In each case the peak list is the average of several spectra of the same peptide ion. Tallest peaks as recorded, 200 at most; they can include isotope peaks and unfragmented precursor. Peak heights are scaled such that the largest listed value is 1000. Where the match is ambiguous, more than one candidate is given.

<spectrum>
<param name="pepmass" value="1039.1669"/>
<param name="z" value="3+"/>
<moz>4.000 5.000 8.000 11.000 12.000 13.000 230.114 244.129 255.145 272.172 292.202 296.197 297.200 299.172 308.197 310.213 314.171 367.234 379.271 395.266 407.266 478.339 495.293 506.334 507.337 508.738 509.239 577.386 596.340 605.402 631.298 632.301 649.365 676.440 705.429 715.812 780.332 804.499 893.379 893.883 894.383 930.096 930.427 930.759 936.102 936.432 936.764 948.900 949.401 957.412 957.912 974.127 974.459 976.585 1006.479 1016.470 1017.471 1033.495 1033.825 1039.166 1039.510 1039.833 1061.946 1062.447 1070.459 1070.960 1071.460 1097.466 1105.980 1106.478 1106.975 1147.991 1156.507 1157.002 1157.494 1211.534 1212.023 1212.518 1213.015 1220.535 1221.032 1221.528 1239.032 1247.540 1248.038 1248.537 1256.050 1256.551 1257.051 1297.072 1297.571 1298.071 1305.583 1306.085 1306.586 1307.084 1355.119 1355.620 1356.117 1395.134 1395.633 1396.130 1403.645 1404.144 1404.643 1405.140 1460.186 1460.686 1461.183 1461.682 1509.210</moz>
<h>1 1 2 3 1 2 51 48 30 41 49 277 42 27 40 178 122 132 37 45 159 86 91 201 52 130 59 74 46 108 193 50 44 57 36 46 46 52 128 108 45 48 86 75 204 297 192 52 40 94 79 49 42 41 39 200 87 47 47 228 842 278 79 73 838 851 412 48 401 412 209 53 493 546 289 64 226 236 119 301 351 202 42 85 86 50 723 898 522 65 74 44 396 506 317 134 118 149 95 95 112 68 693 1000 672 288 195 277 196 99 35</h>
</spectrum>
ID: VPLPVVAQTAPEQPEENNADNRDNGGMPR
How sure: high
PTMs: none; Calculated mass: 3114.4789 Da; Intensity explained: 91%
Labelled peaks: y2 (272.172); y6 (631.298); y9 (1016.470); y9(2+) (508.738); y13(2+) (715.812); y14(2+) (780.332); y16(2+) (893.379); y17(2+) (957.412); y19(2+) (1070.459); y20(2+) (1105.980); y21(2+) (1156.507); y22(2+) (1220.535); y23(2+) (1256.050); y24(2+) (1305.583); y25(2+) (1355.119); y26(2+) (1403.645); y26(3+) (936.102); y27(2+) (1460.186); b3 (310.213); b4 (407.266); b5 (506.334); b6 (605.402); b7 (676.440); b8 (804.499); b10 (976.585); y2-NH3 (255.145); y17-NH3(2+) (948.900); y19-NH3(2+) (1061.946); y20-NH3(2+) (1097.466); y21-NH3(2+) (1147.991); y22-H2O(2+) (1211.534); y22-NH3(2+) (1212.023); y23-NH3(2+) (1247.540); y24-NH3(2+) (1297.072); y26-NH3(2+) (1395.134); b3-H2O (292.202); a4 (379.271); a5 (478.339); precursor-NH3(3+) (1033.495); precursor(3+) (1039.166); internal QT (230.114); internal PVV (296.197); internal VAQ (299.172); internal PLP (308.197); internal PVVA (367.234); internal PVVAQ (495.293); internal PVVAQT (596.340); internal PVV+i (297.200); b5+i (507.337); y9(2+)+i (509.239); y6+i (632.301); y16(2+)+i (893.883); y16(2+)+2i (894.383); y26(3+)+i (936.432); y26(3+)+2i (936.764); y17-NH3(2+)+i (949.401); y17(2+)+i (957.912); y9+i (1017.471); precursor-NH3(3+)+i (1033.825); y19-NH3(2+)+i (1062.447); y19(2+)+i (1070.960); y19(2+)+2i (1071.460); y20(2+)+i (1106.478); y20(2+)+2i (1106.975); y21(2+)+i (1157.002); y21(2+)+2i (1157.494); y22-NH3(2+)+i (1212.518); y22-NH3(2+)+2i (1213.015); y22(2+)+i (1221.032); y22(2+)+2i (1221.528); y23-NH3(2+)+i (1248.038); y23-NH3(2+)+2i (1248.537); y23(2+)+i (1256.551); y23(2+)+2i (1257.051); y24-NH3(2+)+i (1297.571); y24-NH3(2+)+2i (1298.071); y24(2+)+i (1306.085); y24(2+)+2i (1306.586); y24(2+)+3i (1307.084); y25(2+)+i (1355.620); y25(2+)+2i (1356.117); y26-NH3(2+)+i (1395.633); y26-NH3(2+)+2i (1396.130); y26(2+)+i (1404.144); y26(2+)+2i (1404.643); y26(2+)+3i (1405.140); y27(2+)+i (1460.686); y27(2+)+2i (1461.183); y27(2+)+3i (1461.682)

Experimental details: The sample was sourced from Escherichia coli. MS2 fragmentation method: HCD.